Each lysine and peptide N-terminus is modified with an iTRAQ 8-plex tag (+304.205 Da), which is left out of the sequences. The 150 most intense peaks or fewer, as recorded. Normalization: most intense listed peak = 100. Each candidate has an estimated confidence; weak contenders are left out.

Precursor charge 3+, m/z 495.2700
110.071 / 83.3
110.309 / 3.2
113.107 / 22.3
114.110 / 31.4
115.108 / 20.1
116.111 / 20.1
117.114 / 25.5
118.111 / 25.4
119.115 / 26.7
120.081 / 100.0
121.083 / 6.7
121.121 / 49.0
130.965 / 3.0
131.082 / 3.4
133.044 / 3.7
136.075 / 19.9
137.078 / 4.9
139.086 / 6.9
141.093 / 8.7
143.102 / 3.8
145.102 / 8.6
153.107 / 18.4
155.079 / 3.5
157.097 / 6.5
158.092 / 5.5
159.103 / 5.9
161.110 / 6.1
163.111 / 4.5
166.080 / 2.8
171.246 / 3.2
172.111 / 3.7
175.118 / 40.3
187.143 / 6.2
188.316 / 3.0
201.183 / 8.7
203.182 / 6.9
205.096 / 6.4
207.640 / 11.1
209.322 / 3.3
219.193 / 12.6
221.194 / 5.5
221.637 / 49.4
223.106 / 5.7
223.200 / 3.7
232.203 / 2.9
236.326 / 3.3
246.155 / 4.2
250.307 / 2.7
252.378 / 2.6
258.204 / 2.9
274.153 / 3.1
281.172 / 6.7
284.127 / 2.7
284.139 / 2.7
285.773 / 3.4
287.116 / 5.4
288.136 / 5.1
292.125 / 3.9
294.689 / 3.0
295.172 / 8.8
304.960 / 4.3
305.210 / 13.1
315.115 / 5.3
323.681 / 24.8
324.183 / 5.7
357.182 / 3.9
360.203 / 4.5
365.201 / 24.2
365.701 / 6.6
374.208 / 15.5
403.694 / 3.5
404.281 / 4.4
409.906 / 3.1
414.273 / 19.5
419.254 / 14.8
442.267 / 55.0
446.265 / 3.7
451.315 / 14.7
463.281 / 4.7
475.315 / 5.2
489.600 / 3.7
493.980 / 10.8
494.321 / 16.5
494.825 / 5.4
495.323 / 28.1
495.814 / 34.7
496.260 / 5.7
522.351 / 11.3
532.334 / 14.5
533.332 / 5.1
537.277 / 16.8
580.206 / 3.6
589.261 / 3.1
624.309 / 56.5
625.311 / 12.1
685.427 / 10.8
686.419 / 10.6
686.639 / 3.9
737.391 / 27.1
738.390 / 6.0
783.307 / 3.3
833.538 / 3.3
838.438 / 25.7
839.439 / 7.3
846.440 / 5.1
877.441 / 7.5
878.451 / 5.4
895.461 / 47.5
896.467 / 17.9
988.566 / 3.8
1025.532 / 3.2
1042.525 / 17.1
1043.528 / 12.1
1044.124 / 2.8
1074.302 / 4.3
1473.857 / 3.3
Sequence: HFGTLSYQAR
Assignment confidence: 99%
Modified residues: only the fixed ones | Monoisotopic mass: 1482.7886 Da | Precursor mass error: -0.3 ppm | Intensity explained: 60% | Precursor neutral mass: 1482.788 Da | Order not fixed by the main ion series: none
Peak annotations: Imm-H at 110.071; reporter ion at 113.107; reporter ion at 114.110; reporter ion at 115.108; reporter ion at 116.111; reporter ion at 117.114; reporter ion at 118.111; reporter ion at 119.115; reporter ion at 121.121; Imm-Y at 136.075; Imm-Y 13C at 137.078; y1-NH3 at 158.092; y1 at 175.118; FG internal at 205.096; b1++ at 221.637; y2 at 246.155; YQ internal at 292.125; b2++ at 295.172; intact tag at 305.210; b3++ at 323.681; b3++ 13C at 324.183; y3-NH3 at 357.182; b4-H2O++ at 365.201; b4-H2O++ 13C at 365.701; y3 at 374.208; a1 at 414.273; b1 at 442.267; precursor-NH3+++ at 489.600; y4 at 537.277; y5 at 624.309; y5 13C at 625.311; y6 at 737.391; y6 13C at 738.390; y7 at 838.438; y7 13C at 839.439; y8-H2O at 877.441; y8-H2O 13C at 878.451; y8 at 895.461; y8 13C at 896.467; y9 at 1042.525; y9 13C at 1043.528

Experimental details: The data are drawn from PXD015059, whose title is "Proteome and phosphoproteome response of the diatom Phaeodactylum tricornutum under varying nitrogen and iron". This one is from Phaeodactylum tricornutum. Sample conditions: material: cells. The digestion used trypsin. Note that the instrument was LTQ Orbitrap Velos.